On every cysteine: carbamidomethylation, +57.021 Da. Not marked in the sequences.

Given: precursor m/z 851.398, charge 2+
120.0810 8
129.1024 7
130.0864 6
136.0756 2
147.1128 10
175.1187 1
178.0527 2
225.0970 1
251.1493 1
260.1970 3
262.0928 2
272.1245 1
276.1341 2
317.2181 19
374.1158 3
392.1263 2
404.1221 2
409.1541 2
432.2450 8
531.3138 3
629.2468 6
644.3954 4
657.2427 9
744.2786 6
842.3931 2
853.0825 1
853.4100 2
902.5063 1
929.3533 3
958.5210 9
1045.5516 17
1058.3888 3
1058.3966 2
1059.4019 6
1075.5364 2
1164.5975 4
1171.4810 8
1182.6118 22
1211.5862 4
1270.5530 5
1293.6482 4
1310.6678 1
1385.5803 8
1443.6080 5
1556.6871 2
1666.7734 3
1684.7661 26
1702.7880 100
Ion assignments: 120.0810 immonium F; 129.1024 y1-H2O; 130.0864 y1-NH3; 147.1128 y1; 225.0970 internal HS; 260.1970 y2; 272.1245 internal VDG; 317.2181 y3; 409.1541 b3; 432.2450 y4; 531.3138 y5; 629.2468 a5; 644.3954 y6; 657.2427 b5; 744.2786 b6; 842.3931 p-H2O++; 929.3533 b8; 958.5210 y9; 1045.5516 y10; 1058.3966 b9; 1164.5975 y11-H2O; 1171.4810 b10; 1182.6118 y11; 1270.5530 b11; 1293.6482 y12; 1385.5803 b12
First choice: CTFQ(-nh3)HSGQELVDGLK [outside chance]

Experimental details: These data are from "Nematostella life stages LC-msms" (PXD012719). The sample derives from Nematostella vectensis. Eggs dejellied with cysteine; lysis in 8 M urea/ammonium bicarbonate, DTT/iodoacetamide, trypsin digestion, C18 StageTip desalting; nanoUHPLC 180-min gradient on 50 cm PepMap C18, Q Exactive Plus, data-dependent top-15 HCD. Protease used: trypsin. Peaks come from MaxQuant's processed lists, in which most multiply charged fragments are given as 1+.